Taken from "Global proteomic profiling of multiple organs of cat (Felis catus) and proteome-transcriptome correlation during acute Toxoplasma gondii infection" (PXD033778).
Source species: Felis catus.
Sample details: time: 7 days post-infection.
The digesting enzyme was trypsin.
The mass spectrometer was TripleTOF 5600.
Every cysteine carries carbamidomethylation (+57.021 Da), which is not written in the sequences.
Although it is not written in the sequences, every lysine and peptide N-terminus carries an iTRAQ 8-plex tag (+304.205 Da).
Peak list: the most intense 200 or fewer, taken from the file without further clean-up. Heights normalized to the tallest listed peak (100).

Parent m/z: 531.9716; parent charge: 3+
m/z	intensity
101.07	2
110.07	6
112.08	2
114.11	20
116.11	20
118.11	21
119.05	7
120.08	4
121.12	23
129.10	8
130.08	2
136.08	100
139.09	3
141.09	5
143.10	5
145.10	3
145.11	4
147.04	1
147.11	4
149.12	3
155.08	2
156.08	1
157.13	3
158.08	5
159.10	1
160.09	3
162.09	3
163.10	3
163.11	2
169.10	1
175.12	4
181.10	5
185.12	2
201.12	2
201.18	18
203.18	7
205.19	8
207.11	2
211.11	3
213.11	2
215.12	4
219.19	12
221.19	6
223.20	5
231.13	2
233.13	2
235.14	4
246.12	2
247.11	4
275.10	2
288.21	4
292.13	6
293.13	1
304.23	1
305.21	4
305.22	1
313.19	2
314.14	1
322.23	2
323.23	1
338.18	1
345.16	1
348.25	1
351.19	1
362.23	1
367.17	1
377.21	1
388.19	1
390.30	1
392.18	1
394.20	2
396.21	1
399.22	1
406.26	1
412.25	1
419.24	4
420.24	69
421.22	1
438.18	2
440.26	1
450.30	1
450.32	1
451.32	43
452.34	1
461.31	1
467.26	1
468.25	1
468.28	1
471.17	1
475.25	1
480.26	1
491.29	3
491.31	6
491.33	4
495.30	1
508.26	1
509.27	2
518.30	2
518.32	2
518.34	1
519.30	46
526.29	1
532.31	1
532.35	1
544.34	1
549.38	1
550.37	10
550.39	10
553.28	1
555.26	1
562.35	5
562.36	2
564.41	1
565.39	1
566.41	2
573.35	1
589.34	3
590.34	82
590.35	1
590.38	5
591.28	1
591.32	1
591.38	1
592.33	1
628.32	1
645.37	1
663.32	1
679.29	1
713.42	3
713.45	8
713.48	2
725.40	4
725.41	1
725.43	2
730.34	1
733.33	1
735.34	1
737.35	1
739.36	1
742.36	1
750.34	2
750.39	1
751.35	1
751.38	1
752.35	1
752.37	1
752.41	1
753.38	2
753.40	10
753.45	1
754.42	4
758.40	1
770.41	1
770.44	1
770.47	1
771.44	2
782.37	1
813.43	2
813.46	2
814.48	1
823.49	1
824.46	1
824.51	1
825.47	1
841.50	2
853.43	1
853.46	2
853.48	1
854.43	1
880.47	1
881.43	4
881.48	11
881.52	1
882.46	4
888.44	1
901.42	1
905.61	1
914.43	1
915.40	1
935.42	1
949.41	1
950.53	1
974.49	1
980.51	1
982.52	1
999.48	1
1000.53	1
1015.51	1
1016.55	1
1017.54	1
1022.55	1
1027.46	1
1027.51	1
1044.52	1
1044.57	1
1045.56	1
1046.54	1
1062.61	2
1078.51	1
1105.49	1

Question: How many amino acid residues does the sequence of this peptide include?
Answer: 8 residues.

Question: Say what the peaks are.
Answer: 451.32 (y1+ +K), 550.39 (y2+ +V), 713.45 (y3+ +Y), 841.50 (y4+ +Q), 420.24 (b1+ +D), 519.30 (b2+ +V), 590.34 (b3+ +A), 753.40 (b4+ +Y), 881.48 (b5+ +Q), 1044.52 (b6+ +Y), 823.49 (y4-H2O+), 824.46 (y4-NH3+), 1027.51 (b6-NH3+), 491.31 (a2+), 562.35 (a3+), 725.41 (a4+), 526.29 (parent-NH3+++), 292.13 (int. YQ), 101.07 (imm Q), 136.08 (imm Y), 305.21 (whole tag), 114.11 (reporter ion), 116.11 (reporter ion), 118.11 (reporter ion), 121.12 (reporter ion)

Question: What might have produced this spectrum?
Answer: DVAYQYVK (prob. 99%)

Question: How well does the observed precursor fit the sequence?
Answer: The deviation from the calculated m/z of 531.9747 is -5.9 ppm.

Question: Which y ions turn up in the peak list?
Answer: y1, y2, y3 and y4.

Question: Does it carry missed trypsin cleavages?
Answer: No missed sites.